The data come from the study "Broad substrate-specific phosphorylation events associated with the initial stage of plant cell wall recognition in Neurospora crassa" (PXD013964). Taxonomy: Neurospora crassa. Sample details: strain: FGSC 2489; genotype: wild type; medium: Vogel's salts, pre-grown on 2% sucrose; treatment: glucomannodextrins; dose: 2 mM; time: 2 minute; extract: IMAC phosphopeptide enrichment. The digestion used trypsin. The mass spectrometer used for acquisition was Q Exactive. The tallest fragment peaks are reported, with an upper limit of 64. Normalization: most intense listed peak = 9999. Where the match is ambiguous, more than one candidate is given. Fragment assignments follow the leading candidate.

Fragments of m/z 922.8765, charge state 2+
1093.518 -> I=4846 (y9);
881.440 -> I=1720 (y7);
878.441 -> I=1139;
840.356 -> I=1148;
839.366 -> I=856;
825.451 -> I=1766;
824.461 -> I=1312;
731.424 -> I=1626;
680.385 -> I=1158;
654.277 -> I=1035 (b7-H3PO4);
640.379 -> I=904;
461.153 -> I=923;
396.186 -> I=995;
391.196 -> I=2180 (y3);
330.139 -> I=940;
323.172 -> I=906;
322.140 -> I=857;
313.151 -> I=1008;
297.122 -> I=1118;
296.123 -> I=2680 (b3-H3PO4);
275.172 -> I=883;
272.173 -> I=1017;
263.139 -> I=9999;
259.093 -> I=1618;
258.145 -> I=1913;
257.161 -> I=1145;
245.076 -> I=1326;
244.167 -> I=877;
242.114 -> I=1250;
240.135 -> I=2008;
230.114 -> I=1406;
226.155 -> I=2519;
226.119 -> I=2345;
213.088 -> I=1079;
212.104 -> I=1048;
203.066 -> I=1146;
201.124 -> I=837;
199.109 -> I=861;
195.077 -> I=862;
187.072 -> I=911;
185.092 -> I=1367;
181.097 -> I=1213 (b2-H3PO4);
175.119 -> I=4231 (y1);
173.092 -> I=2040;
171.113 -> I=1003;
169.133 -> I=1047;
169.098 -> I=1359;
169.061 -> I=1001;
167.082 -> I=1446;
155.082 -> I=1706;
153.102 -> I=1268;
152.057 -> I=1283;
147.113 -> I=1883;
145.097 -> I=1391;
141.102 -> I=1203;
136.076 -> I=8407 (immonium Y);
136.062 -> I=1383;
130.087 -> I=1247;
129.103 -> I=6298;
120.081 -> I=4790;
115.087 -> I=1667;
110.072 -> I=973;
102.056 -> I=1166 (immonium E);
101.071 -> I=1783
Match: T[Phospho]PDSDGVPDYVLDSER
Conf.: 0.60
Lower-ranked matches: TPDS[Phospho]DGVPDYVLDSER, 0.30
Protein match: Uncharacterized protein (NCU09481, Q7SC02) | Taxon: Neurospora crassa | Precursor neutral mass: 1843.738 Da